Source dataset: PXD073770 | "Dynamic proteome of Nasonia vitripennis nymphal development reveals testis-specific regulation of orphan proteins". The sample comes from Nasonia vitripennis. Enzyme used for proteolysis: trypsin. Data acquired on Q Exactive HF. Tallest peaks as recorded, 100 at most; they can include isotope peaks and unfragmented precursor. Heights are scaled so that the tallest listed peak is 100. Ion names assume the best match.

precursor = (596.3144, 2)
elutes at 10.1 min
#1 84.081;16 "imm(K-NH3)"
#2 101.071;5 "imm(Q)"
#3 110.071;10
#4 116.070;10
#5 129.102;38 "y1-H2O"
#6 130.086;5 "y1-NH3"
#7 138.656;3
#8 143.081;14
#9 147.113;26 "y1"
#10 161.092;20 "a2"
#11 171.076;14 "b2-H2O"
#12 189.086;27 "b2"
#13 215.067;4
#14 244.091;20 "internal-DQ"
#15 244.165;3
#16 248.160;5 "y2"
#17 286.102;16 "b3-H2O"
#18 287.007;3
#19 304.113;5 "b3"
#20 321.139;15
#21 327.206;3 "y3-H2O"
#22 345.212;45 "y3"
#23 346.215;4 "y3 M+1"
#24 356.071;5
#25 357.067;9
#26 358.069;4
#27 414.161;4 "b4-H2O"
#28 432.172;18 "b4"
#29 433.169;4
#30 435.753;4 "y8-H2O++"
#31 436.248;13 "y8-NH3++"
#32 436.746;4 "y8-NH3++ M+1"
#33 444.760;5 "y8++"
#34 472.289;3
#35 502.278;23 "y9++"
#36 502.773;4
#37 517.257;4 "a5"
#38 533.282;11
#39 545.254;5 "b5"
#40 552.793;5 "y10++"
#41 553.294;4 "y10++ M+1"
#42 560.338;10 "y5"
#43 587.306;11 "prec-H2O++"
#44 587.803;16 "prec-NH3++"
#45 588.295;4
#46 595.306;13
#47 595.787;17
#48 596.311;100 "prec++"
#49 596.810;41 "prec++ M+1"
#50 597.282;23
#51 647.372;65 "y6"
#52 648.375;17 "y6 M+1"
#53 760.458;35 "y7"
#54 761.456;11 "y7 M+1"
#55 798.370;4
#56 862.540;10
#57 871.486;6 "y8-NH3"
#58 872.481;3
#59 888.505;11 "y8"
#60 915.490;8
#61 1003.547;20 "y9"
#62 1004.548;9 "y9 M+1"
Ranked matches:
#1 STDQLSSKPTK (99%)
Calculated mass: 1190.6143 Da
Error: -0.0 ppm
Explained intensity: 79%
Backbone bonds with an ion: 9 of 10
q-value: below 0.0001
Measured neutral mass: 1190.614 Da
Order not shown by the fragments: S7-K8